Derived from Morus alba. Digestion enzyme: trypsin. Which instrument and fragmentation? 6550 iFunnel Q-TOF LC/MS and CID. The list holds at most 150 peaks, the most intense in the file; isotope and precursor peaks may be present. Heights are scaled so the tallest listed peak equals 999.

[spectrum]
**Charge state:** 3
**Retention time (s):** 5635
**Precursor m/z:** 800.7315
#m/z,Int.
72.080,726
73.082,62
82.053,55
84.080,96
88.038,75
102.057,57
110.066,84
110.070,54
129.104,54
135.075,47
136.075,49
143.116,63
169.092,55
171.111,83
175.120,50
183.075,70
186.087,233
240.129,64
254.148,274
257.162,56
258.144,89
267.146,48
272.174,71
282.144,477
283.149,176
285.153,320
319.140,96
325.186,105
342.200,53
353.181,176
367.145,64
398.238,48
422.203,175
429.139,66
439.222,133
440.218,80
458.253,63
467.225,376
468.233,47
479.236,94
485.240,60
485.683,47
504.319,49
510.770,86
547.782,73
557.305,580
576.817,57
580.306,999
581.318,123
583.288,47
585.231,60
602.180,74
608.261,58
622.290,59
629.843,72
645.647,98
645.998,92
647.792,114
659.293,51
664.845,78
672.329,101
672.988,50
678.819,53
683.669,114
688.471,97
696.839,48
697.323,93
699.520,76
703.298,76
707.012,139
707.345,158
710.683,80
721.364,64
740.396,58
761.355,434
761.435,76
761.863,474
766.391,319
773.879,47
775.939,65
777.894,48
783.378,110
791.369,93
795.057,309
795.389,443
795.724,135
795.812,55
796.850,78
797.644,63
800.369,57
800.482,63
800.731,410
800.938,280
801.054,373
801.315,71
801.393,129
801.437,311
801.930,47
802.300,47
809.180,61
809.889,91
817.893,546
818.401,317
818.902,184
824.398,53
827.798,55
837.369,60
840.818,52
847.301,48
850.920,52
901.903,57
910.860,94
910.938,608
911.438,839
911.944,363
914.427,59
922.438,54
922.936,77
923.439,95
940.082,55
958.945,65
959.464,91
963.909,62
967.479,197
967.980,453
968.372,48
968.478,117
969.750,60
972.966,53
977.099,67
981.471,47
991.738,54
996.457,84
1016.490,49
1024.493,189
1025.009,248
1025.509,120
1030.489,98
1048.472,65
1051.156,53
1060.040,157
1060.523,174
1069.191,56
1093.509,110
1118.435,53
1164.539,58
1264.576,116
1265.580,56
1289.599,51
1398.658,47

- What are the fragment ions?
  imm. V at 72.080 | imm. K-NH3 at 84.080 | imm. D at 88.038 | imm. H at 110.070 | int(AV-CO) at 143.116 | int(AV) at 171.111 | b2 at 183.075 | int(AN) at 186.087 | a3 at 254.148 | y2-H2O at 257.162 | y2-NH3 at 258.144 | b3 at 282.144 | b3+i at 283.149 | int(VAN) at 285.153 | a4 at 325.186 | int(IEV) at 342.200 | b4 at 353.181 | int(VANL) at 398.238 | b5 at 467.225 | y5 at 557.305 | b6 at 580.306 | y6 at 672.329 | y12(2+) at 696.839 | y18(3+) at 707.012 | y18(3+)+i at 707.345 | y13(2+) at 761.355 | y13(2+)+i at 761.863 | b7 at 766.391 | precursor-NH3(3+) at 795.057 | precursor-NH3(3+)+i at 795.389 | precursor-NH3(3+)+2i at 795.724 | precursor(3+) at 800.731 | y14(2+) at 817.893 | y14(2+)+i at 818.401 | y14(2+)+2i at 818.902 | y15(2+) at 910.938 | y15(2+)+i at 911.438 | y15(2+)+2i at 911.944 | b16(2+) at 922.438 | b16(2+)+i at 922.936 | b16(2+)+2i at 923.439 | y16(2+) at 967.479 | y16(2+)+i at 967.980 | y16(2+)+2i at 968.478 | y17(2+) at 1024.493 | y9 at 1093.509 | y10 at 1164.539

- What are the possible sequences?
  [Gln->pyro-Glu]-QAVANLWIEVEAHHFDPNAQK, secure